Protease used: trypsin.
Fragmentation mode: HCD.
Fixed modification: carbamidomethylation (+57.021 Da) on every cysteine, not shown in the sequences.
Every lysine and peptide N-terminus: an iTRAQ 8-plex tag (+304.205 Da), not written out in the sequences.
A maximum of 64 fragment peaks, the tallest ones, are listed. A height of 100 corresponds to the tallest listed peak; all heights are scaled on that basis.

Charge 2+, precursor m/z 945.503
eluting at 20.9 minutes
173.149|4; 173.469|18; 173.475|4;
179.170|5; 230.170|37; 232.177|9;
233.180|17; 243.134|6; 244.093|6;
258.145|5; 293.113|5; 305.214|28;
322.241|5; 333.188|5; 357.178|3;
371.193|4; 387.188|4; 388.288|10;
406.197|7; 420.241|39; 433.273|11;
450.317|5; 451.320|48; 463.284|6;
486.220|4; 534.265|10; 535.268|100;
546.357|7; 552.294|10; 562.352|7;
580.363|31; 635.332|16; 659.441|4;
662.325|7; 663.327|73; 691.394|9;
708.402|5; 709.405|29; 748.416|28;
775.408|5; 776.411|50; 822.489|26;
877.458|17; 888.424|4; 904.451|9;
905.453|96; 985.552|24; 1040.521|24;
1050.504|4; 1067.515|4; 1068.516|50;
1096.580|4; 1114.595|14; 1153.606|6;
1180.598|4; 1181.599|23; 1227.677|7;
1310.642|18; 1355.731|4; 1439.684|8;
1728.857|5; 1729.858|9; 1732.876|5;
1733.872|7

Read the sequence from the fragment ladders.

Given a precursor m/z of 945.503 and a charge of 2+, the neutral mass equals 1888.991 Da.

y series read C-terminus first; origin at water plus a proton (19.018):
y1 451.320: +432.302 = K(+304.21)
y2 580.363: +129.043 = E
y3 709.405: +129.042 = E
y4 822.489: +113.084 = L/I
y5 985.552: +163.063 = Y
y6 1114.595: +129.043 = E
y7 1227.677: +113.082 = L/I
y8 1355.731: +128.054 = Q
Step from the last y ion to MH+: 534.27 = maybe D + D, after taking off the terminal +304.21

b series | from N-terminus | start H+ (1.007):
b1 420.241: +419.234 = D with the terminal +304.21
b2 535.268: +115.027 = D
b3 663.327: +128.059 = Q
b4 776.411: +113.084 = L/I
b5 905.453: +129.042 = E
b6 1068.516: +163.063 = Y
b7 1181.599: +113.083 = L/I
b8 1310.642: +129.043 = E
b9 1439.684: +129.042 = E
Step from the last b ion to MH+ less water: 432.30 = K(+304.21)

The peptide that matches is DDQLEYLEEK, with a calculated mass of 1888.988 Da. Note that the steps do not separate L from I.

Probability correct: 99%
Peaks accounted for: int. LE (243.134), int. DQ (244.093), int. EY (293.113), intact tag (305.214), int. DQL (357.178), int. QLE (371.193), int. LEY (406.197), b1+ (420.241), y1+ (451.320), int. DQLE (486.220), b2+ (535.268), y2-H2O+ (562.352), y2+ (580.363), a3+ (635.332), b3+ (663.327), y3-H2O+ (691.394), y3+ (709.405), a4+ (748.416), b4+ (776.411), y4+ (822.489), a5+ (877.458), b5-NH3+ (888.424), b5+ (905.453), y5+ (985.552), a6+ (1040.521), b6-H2O+ (1050.504), b6+ (1068.516), y6-H2O+ (1096.580), y6+ (1114.595), a7+ (1153.606), b7+ (1181.599), y7+ (1227.677), b8+ (1310.642), y8+ (1355.731), b9+ (1439.684)